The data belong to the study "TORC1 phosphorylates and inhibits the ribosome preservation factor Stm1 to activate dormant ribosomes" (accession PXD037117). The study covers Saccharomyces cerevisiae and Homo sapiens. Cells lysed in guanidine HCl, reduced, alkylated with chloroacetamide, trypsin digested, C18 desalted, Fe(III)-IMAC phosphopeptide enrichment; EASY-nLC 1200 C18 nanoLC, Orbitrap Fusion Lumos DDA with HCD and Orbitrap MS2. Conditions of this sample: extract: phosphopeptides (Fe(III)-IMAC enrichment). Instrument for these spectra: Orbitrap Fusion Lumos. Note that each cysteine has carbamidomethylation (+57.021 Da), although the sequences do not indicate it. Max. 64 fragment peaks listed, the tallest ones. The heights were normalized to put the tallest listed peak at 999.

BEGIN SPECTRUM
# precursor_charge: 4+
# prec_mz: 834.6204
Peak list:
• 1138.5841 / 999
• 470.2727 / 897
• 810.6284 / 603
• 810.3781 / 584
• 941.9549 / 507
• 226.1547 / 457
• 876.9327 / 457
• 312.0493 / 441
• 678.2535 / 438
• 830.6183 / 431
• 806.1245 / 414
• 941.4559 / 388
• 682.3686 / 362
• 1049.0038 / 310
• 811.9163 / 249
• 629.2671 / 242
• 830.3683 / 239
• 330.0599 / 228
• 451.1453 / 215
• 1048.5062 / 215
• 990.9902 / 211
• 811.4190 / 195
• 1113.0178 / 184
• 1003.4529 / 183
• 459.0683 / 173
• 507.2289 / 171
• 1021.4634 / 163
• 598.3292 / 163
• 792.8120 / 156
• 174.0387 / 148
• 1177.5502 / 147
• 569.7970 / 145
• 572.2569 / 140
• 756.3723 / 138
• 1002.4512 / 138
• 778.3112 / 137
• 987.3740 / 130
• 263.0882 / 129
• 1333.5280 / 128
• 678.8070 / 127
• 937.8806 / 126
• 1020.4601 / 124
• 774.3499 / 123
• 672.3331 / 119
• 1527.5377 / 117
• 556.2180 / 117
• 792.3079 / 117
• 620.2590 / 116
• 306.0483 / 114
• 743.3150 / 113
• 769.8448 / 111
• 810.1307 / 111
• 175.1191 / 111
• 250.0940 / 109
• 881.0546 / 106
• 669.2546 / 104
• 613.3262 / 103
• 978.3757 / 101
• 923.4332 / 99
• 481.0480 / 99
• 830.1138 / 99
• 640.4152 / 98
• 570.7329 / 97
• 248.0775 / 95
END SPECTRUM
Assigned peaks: y1 at 175.1191 | int. PK at 226.1547 | y4 at 470.2727 | b8-H3PO4++ at 507.2289 | b8++ at 556.2180 | y10++ at 569.7970 | y5 at 598.3292 | b10-H3PO4++ at 629.2671 | b10-H2O++ at 669.2546 | b5 at 672.3331 | b10++ at 678.2535 | b11-H3PO4++ at 678.8070 | y12++ at 682.3686 | b12-H3PO4++ at 743.3150 | b12++ at 792.3079 | b12++ iso1 at 792.8120 | parent-H3PO4++++ at 810.1307 | y14++ at 811.4190 | y14++ iso1 at 811.9163 | parent-H2O++++ at 830.1138 | parent-NH3++++ at 830.3683 | parent-NH3++++ iso1 at 830.6183 | y15++ at 876.9327 | b15-H3PO4++ at 937.8806 | y16++ at 941.4559 | y16++ iso1 at 941.9549 | y17++ at 990.9902 | y18++ at 1048.5062 | y18++ iso1 at 1049.0038 | y19++ at 1113.0178 | y10 at 1138.5841 | y20++ at 1177.5502
Proposed peptide: EREKET[Phospho]EEEDVEMEEPKPSENLQPTPR (0.99)
Modified residues: phosphorylation on T6
Chemical formula: C134H216N37O58PS
Monoisotopic mass: 3334.4548 Da
Error: -0.7 ppm
Order not shown by the fragments: E1-E5, T6-E7, P16-K17, P18-L22, P24-P26